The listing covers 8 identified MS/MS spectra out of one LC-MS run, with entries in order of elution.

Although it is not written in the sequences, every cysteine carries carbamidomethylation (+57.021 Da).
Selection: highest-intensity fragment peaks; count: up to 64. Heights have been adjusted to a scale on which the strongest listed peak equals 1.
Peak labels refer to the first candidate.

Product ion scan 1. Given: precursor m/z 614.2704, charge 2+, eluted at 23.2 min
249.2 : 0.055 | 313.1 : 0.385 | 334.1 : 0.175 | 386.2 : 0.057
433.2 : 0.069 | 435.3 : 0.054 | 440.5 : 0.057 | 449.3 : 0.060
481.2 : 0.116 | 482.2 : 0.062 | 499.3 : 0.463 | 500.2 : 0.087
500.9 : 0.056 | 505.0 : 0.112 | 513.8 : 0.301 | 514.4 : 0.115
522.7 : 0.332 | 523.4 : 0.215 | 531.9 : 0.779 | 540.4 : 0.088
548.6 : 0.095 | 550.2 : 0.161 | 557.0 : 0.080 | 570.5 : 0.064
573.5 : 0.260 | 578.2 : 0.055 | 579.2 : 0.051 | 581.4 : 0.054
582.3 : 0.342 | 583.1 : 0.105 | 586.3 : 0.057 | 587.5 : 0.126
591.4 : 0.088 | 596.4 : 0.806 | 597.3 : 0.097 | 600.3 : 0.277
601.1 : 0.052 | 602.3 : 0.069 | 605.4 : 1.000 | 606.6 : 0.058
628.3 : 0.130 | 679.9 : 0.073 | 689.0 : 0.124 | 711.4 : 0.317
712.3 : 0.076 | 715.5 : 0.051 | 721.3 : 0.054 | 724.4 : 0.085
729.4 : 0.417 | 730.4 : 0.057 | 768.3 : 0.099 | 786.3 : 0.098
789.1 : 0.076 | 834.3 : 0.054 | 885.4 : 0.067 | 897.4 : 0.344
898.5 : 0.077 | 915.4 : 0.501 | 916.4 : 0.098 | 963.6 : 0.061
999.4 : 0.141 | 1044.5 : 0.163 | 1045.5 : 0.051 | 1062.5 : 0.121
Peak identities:
313.1,y2
481.2,b4-H2O or y4-H2O
499.3,y4 or b4
531.9,b9++
600.3,y5
601.1,y5 iso1
605.4,p-H2O++
628.3,b5
711.4,b6-H2O
729.4,y6 or b6
768.3,b7-H2O
786.3,b7
885.4,y7
897.4,b8-H2O
915.4,b8
916.4,b8 iso1
999.4,y8
1044.5,b9-H2O
1062.5,b9
Likeliest peptide: EVNRETGEM(ox)F
Match confidence: almost certain, 99%

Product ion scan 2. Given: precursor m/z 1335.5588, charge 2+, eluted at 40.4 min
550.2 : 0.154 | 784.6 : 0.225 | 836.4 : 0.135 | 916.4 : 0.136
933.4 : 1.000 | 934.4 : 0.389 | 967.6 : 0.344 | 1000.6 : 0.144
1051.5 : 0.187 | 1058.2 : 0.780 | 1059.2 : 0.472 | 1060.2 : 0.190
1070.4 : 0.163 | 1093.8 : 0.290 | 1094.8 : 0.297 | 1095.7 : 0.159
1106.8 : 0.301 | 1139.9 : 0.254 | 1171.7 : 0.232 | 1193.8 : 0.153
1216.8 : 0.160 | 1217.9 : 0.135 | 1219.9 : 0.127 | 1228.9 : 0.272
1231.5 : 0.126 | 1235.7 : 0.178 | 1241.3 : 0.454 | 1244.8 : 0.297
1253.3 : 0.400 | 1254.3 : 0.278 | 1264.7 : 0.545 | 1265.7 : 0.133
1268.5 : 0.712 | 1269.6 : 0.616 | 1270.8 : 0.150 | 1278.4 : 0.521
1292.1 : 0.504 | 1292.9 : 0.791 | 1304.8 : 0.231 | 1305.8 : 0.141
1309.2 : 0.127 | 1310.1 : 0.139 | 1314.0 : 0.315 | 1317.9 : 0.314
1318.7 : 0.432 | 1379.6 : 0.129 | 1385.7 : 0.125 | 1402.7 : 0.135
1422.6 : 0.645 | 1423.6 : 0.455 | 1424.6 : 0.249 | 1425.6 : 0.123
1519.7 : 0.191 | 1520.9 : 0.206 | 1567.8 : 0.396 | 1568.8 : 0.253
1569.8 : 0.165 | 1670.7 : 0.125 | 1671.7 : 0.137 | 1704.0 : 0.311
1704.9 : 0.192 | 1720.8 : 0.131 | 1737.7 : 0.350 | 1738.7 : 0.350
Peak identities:
550.2,y4
836.4,y7
916.4,y8-NH3
933.4,y8
934.4,y8 iso1
1000.6,b10
1070.4,y9
1171.7,y21++ or y10
1253.3,b23++
1268.5,y11
1269.6,y11 iso1
1278.4,y23++
1379.6,y12-NH3
1385.7,b13-NH3
1402.7,b13
1670.7,y14
1671.7,y14 iso1
1720.8,b16-NH3
1737.7,b16
1738.7,b16 iso1
Likeliest peptide: DVNIQTGSNACNQPTHPNGDCSHF
Match confidence: highly likely, 90%

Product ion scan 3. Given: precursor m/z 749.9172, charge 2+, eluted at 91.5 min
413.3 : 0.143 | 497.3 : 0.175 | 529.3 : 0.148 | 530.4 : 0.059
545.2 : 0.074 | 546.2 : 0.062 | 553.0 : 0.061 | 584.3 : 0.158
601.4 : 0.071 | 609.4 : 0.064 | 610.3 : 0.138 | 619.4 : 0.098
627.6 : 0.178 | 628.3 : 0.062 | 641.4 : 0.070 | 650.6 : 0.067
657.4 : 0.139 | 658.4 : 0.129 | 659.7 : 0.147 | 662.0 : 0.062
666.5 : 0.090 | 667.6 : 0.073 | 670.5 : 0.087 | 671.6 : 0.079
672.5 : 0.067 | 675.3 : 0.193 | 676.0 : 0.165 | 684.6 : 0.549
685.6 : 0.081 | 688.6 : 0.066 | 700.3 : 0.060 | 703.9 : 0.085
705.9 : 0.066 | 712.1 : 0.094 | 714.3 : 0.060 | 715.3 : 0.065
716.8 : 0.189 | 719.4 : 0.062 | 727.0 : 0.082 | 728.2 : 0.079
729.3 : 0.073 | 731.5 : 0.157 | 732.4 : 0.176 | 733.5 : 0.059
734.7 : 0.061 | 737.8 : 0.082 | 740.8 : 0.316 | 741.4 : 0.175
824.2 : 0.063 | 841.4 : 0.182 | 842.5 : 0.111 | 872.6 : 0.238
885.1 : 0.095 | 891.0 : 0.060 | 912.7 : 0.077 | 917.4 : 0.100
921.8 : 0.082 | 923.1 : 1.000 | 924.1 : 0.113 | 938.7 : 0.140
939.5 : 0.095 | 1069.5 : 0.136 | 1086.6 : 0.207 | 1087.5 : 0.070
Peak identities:
413.3,y4
609.4,b5-H2O
610.3,b5-NH3
627.6,b5
684.6,b12++
740.8,p-H2O++
872.6,y8
1069.5,b9-NH3
1086.6,b9
1087.5,b9 iso1
Likeliest peptide: QKIQEPNTFPAIL
Match confidence: highly likely, 90%

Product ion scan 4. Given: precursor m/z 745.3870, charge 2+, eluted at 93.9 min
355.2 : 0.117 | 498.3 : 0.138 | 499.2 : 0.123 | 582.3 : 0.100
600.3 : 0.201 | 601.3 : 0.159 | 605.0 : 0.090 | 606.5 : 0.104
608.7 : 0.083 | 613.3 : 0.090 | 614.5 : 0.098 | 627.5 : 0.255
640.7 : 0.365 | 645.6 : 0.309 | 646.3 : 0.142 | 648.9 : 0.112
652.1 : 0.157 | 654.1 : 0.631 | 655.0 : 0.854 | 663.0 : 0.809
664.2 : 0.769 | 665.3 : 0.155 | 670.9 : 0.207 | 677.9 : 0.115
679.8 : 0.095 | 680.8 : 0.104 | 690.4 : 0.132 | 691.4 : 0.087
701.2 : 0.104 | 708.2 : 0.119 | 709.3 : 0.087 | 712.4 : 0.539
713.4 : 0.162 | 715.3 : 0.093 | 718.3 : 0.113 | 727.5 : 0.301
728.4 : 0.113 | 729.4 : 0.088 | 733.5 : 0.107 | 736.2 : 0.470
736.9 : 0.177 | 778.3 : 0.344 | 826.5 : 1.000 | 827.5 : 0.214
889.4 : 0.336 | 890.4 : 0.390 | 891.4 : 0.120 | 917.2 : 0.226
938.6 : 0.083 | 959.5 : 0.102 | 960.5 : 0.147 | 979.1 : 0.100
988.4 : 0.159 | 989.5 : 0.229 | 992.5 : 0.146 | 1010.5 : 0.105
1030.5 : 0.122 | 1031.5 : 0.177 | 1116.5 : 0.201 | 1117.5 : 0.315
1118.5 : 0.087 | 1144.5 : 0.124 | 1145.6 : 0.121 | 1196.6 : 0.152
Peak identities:
498.3,b4
582.3,b5-NH3
663.0,b13++
664.2,y7
665.3,y7 iso1
712.4,b6
713.4,b6 iso1
736.2,p-H2O++
778.3,y8
826.5,b7
827.5,b7 iso1
992.5,y10 or b9-H2O
1010.5,b9
1196.6,b11
Likeliest peptide: RLDITLNPSGEGAF
Match confidence: almost certain, 99%

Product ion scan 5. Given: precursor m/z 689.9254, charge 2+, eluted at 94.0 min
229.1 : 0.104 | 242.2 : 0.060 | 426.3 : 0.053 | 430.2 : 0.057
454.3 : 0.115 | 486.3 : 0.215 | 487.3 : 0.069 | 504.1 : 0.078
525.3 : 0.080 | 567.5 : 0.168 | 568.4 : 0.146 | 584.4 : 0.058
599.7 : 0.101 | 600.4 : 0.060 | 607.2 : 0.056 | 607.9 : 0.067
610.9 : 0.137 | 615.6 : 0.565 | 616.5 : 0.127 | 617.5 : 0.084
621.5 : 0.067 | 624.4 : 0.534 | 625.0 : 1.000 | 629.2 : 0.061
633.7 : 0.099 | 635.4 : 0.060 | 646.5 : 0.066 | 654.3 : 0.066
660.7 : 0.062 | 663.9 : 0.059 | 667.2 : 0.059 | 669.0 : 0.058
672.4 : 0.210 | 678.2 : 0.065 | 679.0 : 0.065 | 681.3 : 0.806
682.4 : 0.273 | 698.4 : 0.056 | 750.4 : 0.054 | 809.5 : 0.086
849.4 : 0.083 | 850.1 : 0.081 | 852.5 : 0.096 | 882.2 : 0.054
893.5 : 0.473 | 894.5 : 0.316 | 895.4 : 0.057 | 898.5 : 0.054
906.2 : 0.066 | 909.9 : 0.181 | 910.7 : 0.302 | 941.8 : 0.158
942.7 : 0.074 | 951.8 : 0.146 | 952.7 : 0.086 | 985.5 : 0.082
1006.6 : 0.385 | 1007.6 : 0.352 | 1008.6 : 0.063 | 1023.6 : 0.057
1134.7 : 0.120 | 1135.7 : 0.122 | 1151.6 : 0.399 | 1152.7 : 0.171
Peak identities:
486.3,y4
487.3,y4 iso1
584.4,y5-NH3
624.4,b12++
654.3,y12++
698.4,y6
750.4,a8
893.5,b9
894.5,b9 iso1
1006.6,b10
1134.7,b11
1151.6,y11
1152.7,y11 iso1
Likeliest peptide: ARVPSGLPDLKLL
Match confidence: almost certain, 99%

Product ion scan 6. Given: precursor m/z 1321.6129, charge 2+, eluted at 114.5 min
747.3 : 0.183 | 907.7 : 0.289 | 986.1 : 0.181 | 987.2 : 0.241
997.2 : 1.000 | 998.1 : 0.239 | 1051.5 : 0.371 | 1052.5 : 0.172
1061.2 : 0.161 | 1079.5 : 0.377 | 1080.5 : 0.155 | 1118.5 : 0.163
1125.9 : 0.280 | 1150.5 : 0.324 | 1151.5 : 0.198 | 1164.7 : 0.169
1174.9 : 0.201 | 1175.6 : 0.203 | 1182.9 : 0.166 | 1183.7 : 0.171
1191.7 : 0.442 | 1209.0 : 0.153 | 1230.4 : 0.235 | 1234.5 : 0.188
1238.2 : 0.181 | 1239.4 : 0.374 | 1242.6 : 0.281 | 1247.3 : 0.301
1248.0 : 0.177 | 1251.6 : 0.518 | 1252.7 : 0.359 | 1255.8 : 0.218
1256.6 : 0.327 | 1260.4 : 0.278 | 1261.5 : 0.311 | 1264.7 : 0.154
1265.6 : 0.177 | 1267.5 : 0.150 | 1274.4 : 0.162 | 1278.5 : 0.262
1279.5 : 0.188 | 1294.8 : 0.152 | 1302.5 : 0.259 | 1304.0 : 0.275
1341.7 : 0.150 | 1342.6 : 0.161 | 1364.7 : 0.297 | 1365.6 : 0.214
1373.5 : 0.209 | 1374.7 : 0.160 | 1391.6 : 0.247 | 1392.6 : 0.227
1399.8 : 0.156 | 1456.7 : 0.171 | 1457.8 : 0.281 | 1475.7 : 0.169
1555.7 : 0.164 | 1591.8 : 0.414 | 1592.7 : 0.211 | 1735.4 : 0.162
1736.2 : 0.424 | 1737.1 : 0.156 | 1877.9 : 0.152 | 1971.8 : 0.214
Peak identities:
747.3,b10-H2O
1051.5,b14
1052.5,b14 iso1
1079.5,y9
1080.5,y9 iso1
1150.5,y10
1151.5,y10 iso1
1251.6,y11
1252.7,y11 iso1
1264.7,y27++
1278.5,b17
1279.5,b17 iso1
1364.7,y12
1365.6,y12 iso1
1373.5,b18-H2O
1374.7,b18-H2O iso1
1391.6,b18
1392.6,b18 iso1
1591.8,y15
1592.7,y15 iso1
1877.9,y19
Likeliest peptide: GGFGGFGGGAGGGDGGILTANEKSTMQEL
Match confidence: highly likely, 90%

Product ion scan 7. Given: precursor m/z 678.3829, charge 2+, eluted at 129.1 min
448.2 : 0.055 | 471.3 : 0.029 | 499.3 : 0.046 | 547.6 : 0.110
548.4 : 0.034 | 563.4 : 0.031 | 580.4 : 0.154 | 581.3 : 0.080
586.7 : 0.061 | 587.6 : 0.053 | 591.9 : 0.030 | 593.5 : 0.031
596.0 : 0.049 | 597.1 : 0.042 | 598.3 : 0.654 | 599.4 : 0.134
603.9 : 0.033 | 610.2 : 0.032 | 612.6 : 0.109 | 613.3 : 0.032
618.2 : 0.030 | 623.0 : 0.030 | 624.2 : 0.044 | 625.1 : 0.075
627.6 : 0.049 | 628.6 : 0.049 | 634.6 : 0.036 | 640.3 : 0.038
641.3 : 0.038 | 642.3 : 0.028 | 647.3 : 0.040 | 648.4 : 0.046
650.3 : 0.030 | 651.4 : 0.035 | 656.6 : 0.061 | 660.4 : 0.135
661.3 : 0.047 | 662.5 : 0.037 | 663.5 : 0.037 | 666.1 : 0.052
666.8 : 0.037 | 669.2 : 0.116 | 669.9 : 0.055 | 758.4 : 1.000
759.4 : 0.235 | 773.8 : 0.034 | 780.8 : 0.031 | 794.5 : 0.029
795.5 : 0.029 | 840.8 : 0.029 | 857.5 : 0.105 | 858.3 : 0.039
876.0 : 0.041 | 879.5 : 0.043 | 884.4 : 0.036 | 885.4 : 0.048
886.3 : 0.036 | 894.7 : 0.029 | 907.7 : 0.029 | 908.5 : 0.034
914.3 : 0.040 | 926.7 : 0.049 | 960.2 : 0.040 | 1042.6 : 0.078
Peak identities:
471.3,a5
499.3,b5
580.4,b6-H2O
598.3,b6
599.4,b6 iso1
669.2,p-H2O++
758.4,y7
759.4,y7 iso1
857.5,y8
858.3,y8 iso1
879.5,b9
1042.6,y10
Likeliest peptide: SIIGQVPPSPTLF
Match confidence: highly likely, 90%

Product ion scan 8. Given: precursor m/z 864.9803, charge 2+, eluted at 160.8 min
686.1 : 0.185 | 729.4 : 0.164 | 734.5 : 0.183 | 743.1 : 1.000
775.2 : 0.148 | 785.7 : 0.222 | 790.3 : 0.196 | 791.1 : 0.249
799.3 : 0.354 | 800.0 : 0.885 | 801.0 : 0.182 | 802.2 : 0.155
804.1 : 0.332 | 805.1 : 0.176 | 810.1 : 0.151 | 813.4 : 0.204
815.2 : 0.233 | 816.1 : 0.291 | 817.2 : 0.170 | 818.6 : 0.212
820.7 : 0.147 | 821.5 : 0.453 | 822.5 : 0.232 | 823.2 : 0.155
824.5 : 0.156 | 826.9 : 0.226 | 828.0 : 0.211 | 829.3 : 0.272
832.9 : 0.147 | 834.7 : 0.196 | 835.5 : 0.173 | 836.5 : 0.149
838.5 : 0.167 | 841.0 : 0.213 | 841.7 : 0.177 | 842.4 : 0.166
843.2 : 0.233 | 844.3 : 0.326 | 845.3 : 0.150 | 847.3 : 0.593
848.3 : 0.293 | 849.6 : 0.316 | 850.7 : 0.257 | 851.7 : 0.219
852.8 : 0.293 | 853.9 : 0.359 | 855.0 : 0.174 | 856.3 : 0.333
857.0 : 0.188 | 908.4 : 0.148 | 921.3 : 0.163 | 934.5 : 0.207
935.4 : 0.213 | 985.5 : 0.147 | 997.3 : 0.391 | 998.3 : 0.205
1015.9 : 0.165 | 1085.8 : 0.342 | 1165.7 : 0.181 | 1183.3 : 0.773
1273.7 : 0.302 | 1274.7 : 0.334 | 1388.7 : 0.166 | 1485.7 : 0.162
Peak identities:
743.1,b13++
821.5,y7
822.5,y7 iso1
856.3,p-H2O++
908.4,b8
934.5,y8
1165.7,b10
1273.7,y11
Likeliest peptide: DIINPEIITRDGFLL
Match confidence: highly likely, 90%

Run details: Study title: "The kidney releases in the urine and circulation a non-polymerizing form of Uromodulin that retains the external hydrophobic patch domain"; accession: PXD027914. Organism of origin: Homo sapiens. Recorded for this sample: method: Orbitrap Fusion Lumos, chymotrypsin digest, CID. Proteins were cut into peptides with chymotrypsin. Fragmentation | CID. The fragment scans are low resolution (about ±0.5 m/z).